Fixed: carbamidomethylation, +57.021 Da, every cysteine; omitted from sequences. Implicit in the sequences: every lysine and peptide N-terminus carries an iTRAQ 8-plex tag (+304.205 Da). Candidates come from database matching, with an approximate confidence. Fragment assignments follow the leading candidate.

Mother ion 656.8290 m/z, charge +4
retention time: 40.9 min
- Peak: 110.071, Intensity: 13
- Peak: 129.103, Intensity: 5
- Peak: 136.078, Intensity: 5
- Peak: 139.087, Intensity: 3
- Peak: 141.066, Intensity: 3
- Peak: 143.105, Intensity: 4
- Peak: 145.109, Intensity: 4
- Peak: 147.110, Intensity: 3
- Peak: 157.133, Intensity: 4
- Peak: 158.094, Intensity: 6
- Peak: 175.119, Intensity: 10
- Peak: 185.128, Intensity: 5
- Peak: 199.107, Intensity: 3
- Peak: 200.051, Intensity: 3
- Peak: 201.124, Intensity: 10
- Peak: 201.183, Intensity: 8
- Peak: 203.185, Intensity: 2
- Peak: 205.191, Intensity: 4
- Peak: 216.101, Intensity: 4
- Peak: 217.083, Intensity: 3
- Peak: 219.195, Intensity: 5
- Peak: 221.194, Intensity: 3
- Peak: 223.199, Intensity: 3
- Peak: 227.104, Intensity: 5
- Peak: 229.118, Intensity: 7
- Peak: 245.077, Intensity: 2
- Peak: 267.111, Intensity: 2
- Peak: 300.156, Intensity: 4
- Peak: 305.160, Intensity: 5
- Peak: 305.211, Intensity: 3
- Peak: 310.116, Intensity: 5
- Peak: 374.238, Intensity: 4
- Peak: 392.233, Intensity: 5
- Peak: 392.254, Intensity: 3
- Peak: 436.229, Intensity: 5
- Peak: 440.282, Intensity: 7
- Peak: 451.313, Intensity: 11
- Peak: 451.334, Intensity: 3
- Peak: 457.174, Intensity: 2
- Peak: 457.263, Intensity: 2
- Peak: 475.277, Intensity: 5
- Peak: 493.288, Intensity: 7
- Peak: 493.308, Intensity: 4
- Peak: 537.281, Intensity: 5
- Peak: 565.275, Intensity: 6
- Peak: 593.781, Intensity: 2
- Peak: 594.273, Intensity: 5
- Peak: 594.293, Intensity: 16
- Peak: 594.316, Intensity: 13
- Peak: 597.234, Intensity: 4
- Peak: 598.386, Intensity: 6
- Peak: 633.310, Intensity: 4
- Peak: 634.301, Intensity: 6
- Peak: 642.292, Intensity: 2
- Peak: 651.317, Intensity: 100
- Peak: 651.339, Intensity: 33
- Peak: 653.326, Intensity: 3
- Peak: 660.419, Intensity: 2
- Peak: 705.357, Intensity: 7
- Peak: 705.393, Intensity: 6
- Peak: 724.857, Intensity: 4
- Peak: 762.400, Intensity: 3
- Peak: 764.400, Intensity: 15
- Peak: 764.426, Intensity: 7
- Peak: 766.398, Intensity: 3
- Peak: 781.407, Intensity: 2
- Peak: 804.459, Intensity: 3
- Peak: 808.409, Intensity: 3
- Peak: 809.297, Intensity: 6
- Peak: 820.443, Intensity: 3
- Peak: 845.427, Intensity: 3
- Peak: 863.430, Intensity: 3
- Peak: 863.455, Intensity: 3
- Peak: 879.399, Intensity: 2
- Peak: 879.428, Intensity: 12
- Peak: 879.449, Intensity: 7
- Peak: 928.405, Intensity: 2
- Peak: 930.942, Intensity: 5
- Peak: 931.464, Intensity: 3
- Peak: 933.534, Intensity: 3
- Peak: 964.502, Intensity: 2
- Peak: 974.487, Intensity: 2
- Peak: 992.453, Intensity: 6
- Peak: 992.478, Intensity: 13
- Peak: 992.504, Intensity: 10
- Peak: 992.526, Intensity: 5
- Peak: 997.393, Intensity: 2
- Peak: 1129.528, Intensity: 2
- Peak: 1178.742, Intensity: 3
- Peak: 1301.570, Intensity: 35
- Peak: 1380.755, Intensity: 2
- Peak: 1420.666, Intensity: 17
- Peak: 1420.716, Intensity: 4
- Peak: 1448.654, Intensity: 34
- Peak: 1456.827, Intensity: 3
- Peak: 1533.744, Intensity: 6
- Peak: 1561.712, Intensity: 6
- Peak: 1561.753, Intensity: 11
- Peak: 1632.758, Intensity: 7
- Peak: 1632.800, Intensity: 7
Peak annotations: y1 = 175.12, y3 = 436.23, y4 = 537.28, y5 = 594.29, y6 = 651.32, y7 = 764.40, y8 = 879.43, y9 = 992.53, b2 = 493.29, b5 = 762.40, b6 = 863.43, b7 = 992.48, b8 = 1129.53, b8²⁺ = 565.28, b9²⁺ = 593.78, b10 = 1301.57, b11 = 1448.65, b12 = 1561.75, b13 = 1632.80, b15²⁺ = 930.94, y1-NH3 = 158.09, y2-NH3 = 305.16, y6-H2O = 633.31, y6-NH3 = 634.30, y13-H2O = 1420.72, y15-NH3²⁺ = 808.41, b2-H2O = 475.28, b6-H2O = 845.43, b7-H2O = 974.49, b10-H2O²⁺ = 642.29, a11 = 1420.67, a12 = 1533.74, LA-CO internal = 157.13, LA internal = 185.13, TP internal = 199.11, LD-CO internal = 201.12, LD internal = 229.12, ALD internal = 300.16, HGD internal = 310.12, H immonium = 110.07, cleaved tag = 305.21
Likeliest peptide: STPDGTEHGDFLALDLGGTNFR
ID confidence: confident
Alternatives: none
Cleavages seen: 17 of 21; Observed mass: 2623.287 Da

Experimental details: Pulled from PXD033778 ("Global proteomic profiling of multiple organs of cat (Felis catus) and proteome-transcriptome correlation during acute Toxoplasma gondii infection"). Organism: Felis catus. Peptides were produced with trypsin as the protease. Measurements were performed with TripleTOF 5600 as the instrument.